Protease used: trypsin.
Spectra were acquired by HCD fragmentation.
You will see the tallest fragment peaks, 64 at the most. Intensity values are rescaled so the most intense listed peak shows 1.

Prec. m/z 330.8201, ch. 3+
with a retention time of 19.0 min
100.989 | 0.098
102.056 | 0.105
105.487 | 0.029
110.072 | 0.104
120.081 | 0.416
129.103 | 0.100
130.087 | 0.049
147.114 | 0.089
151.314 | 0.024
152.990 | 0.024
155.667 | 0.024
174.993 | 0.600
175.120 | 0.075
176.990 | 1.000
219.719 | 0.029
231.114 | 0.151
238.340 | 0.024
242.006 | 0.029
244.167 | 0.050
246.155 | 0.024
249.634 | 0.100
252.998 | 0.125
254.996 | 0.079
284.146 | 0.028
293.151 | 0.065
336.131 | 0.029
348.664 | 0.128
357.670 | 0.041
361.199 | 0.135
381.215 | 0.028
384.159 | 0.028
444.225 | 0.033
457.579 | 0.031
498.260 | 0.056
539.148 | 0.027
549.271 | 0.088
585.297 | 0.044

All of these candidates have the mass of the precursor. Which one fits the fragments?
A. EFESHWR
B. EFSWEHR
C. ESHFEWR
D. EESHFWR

(A)

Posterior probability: 99%
Marked peaks:
a1 102.06
H immonium 110.07
F immonium 120.08
y1 175.12
y3²⁺ 249.63
y4-H2O²⁺ 284.15
y4²⁺ 293.15
y5-H2O²⁺ 348.66
y5²⁺ 357.67
y2 361.20
y3 498.26
y4 585.30